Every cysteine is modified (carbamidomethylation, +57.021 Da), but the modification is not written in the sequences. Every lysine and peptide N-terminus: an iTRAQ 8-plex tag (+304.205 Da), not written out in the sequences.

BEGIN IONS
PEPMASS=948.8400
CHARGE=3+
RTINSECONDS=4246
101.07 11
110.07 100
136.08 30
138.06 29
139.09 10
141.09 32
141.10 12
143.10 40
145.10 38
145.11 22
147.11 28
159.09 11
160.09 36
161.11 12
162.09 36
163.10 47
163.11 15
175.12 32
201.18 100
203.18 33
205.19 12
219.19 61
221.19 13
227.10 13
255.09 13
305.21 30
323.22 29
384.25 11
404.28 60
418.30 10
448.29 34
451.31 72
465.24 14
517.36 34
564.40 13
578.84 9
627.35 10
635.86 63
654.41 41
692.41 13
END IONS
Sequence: VIHLQFNNIASITDDTFCK
Probability correct: 0.99
Alternatives: n/a
Mods: only the fixed ones | Theoretical neutral mass: 2843.5101 Da | Bond coverage: 9 of 18 | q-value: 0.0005 | Protein match: Mimecan (OGN, P20774) | Protein positions: 238-256 | Measured neutral mass: 2843.498 Da | Order taken from the database: F6-N7, A10-C18
Ions assigned:
451.31,y1
404.28,b1
517.36,b2
654.41,b3
384.25,b4++
448.29,b5++
578.84,b7++
635.86,b8++
692.41,b9++
627.35,b8-NH3++
101.07,imm(Q)
110.07,imm(H)
305.21,intact tag

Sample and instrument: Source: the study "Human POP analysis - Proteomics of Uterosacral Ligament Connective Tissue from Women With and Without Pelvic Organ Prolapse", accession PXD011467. The biological material was derived from Homo sapiens. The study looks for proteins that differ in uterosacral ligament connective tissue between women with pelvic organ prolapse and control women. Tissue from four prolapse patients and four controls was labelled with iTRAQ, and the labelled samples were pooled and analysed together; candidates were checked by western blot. Conditions of this sample: material: uterosacral ligament connective tissue. Enzymatic digestion was performed using trypsin. Spectra were acquired on Q Exactive.